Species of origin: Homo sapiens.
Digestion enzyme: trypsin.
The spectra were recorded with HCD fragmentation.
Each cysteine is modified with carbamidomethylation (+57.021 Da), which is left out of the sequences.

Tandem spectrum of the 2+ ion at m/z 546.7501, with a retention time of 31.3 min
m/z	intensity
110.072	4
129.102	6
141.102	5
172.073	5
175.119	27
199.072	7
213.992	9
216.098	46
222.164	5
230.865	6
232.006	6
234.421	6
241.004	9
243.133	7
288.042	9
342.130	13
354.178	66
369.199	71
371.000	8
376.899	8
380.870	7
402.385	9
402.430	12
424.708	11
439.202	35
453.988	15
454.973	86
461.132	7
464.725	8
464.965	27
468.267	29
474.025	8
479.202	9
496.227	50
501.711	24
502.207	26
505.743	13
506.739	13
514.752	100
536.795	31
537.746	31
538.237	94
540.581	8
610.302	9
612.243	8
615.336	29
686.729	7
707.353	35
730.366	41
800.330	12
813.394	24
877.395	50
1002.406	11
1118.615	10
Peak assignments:
ion	m/z
y1	175.119
y3	369.199
y4	468.267
y5	615.336
y6	730.366
y7	877.395
y7++	439.202
y8++	496.227
b2	216.098
b2-NH3	199.072
b4-NH3	461.132
prec-CH4SO++	514.752
prec-H2O++	537.746
prec-NH3++	538.237
imm(H)	110.072
Candidate peptides: {"TNM(ox)DFVGHR": "99%"}
Modifications: oxidation on M3 | Monoisotopic mass: 1091.4818 Da | Explained intensity: 51% | Backbone bonds with an ion: 7 of 8 | Protein match: Protein HIRA (HIRA, P54198)